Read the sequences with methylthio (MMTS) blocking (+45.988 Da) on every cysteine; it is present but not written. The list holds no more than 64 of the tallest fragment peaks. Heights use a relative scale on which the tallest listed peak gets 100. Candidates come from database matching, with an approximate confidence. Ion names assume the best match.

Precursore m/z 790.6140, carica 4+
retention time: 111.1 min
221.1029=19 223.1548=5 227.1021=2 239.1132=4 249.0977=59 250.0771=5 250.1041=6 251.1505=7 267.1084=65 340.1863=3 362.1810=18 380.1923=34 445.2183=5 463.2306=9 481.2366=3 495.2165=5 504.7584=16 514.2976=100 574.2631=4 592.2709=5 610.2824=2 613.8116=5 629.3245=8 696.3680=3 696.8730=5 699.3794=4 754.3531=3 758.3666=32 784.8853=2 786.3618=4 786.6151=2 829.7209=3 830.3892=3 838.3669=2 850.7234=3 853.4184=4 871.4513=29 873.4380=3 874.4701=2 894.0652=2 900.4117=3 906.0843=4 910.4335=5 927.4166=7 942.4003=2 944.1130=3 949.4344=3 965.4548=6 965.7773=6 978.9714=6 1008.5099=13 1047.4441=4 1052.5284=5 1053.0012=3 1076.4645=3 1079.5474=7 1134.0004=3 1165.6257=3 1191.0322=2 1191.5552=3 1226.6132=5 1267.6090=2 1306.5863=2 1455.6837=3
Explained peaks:
514.2976 → y4
629.3245 → y5
758.3666 → y6
871.4513 → y7
1008.5099 → y8
504.7584 → y8^2
1079.5474 → y9
1226.6132 → y10
613.8116 → y10^2
1455.6837 → y12
784.8853 → y13^2
853.4184 → y14^2
910.4335 → y15^2
978.9714 → y16^2
850.7234 → y22^3
927.4166 → y24^3
267.1084 → b2
380.1923 → b3
481.2366 → b4
610.2824 → b5
838.3669 → b8
1076.4645 → b19^2
249.0977 → b2-18
362.1810 → b3-18
463.2306 → b4-18
592.2709 → b5-18
239.1132 → a2
786.3618 → prec-17^4
223.1548 → HL-28 internal
251.1505 → HL internal
340.1863 → PLE internal
495.2165 → HIED internal
786.6151 → prec-17^4 isotope
Candidate: EHLTEGGNM(+15.99)AFHNHLNDFAHIEDPLER
Confidence: 99%
Alternatives: none found
Modifications: oxidation on M9
Protein: Inorganic phosphate transporter PHO84 (PHO84, P25297)
Residues: 19-45
Neutral mass: 3158.427 Da
Order not shown by the fragments: E1-H2, G6-N8, M9-F11, N16-D17, P24-R27

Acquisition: The sample was sourced from Saccharomyces cerevisiae. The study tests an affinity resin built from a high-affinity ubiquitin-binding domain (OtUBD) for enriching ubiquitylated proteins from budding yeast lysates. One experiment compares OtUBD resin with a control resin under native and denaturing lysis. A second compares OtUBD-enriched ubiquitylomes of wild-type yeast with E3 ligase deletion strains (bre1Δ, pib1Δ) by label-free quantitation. Recorded for this sample: material: whole cell lysate, affinity pulldown eluate; medium: YPD; time: mid-exponential phase. Digest: trypsin. Measured on Q Exactive.